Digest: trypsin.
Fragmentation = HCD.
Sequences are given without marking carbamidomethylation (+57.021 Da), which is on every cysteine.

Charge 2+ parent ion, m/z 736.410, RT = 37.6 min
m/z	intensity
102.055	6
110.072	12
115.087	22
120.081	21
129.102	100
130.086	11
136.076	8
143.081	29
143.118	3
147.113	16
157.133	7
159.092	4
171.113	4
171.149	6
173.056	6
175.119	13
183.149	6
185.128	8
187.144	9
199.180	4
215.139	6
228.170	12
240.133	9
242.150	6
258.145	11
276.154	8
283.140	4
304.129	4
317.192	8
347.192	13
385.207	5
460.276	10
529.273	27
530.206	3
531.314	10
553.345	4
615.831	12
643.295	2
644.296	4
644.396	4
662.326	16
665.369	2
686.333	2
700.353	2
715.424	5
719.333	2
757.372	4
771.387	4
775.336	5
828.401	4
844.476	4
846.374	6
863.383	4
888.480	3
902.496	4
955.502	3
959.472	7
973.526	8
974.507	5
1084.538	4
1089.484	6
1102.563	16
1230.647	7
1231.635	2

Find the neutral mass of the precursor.
Applying (m/z − 1.00728) × 2 yields 1470.805 Da.

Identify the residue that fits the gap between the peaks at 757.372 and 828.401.
The observed gap, 71.029, agrees with the residue mass of alanine (A), 71.037.

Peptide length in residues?
A total of 13 residues.

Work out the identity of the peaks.
mz,ion
102.055,imm E
115.087,a1
129.102,y1-H2O
130.086,y1-NH3
143.081,b1
147.113,y1
242.150,b2
258.145,y2-H2O
276.154,y2
347.192,y3
385.207,EAIA internal
460.276,y4
531.314,y5
615.831,y11++
644.396,y6
665.369,y12++
757.372,b6
828.401,b7
844.476,y8
955.502,y9-H2O
973.526,y9
1084.538,y10-H2O
1102.563,y10
1230.647,y11

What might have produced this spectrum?
- (carb)-VVKEEEAIALAEK (prob. 90%)

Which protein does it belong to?
Ras-related protein Rab-27A (RAB27A, P51159), residues 142 to 154.

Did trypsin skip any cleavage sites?
Count: 1. Location: after K3.

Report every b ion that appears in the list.
b1, b2, b6 and b7.

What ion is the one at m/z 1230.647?
The peak at m/z 1230.647 belongs to y11, i.e. the last 11 residues (KEEEAIALAEK), charge 1+.